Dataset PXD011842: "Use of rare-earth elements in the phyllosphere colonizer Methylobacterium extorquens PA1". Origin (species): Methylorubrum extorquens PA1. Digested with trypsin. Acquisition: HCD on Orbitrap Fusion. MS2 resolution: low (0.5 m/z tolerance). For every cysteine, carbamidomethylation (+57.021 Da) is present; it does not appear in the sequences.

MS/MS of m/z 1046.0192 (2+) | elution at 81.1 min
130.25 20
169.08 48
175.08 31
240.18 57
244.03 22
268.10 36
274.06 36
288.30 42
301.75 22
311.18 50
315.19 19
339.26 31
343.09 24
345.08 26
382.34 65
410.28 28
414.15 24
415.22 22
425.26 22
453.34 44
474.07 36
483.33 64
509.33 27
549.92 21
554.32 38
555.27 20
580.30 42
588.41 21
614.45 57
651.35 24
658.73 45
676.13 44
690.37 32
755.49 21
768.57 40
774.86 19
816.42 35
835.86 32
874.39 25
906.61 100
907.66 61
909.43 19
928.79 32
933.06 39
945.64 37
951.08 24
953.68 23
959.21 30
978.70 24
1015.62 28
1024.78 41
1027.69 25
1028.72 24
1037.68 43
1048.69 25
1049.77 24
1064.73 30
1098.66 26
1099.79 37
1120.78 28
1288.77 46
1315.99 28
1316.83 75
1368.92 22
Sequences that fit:
1. [Carbamyl]-MVAETDLTEIEVEKGDLR | 80%
Precursor neutral mass: 2090.024 Da
Peak assignments:
175.08,b1 or y1
274.06,b2
288.30,y2
345.08,b3
474.07,b4
588.41,y5
690.37,b6
816.42,y7
874.39,y15^2
909.43,y16^2
945.64,y8
959.21,y17^2 or b17^2
1015.62,b9-H2O
1288.77,y11